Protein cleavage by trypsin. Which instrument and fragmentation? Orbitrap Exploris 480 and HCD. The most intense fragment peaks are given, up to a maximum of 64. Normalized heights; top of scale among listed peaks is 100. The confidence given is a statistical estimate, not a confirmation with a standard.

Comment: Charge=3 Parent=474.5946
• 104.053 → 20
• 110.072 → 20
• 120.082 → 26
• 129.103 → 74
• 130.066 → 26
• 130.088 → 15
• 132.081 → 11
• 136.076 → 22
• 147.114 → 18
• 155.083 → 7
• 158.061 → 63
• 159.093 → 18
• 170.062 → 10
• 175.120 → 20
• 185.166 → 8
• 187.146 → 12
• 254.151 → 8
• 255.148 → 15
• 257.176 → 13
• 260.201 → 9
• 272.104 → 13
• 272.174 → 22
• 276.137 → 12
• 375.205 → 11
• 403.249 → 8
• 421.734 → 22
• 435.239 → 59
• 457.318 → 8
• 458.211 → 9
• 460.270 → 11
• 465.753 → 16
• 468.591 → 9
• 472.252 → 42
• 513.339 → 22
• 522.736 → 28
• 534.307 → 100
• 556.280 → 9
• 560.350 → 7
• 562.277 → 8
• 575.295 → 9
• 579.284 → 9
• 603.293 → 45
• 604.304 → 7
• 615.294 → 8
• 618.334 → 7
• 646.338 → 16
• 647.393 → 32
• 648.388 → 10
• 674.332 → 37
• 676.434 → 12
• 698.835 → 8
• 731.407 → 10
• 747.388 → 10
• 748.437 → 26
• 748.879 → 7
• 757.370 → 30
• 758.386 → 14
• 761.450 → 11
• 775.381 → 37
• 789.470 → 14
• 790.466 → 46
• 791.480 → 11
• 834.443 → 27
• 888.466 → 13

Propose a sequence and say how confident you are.
RVSEMATLVYPR [0.99]

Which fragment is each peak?
534.31 [y4], 435.24 [y3], 603.29 [b5], 472.25 [b4], 674.33 [b6], 775.38 [b7], 647.39 [y5], 757.37 [b7-H2O], 748.44 [y6], 120.08 [b2-NH3++], 136.08 [imm(Y)], 272.17 [y2], 104.05 [imm(M)], 175.12 [y1], 646.34 [a6], 255.15 [y2-NH3], 888.47 [b8], 747.39 [a7], 731.41 [y6-NH3], 575.30 [y10-NH3++], 468.59 [parent-H2O+++]

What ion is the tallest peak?
m/z 534.307, ion y4, the last 4 residues (VYPR), charge 1+.

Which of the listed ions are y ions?
y1, y2, y3, y4, y5 and y6.

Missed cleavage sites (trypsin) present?
Total missed: 1 (after R1).

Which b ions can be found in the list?
b4, b5, b6, b7 and b8.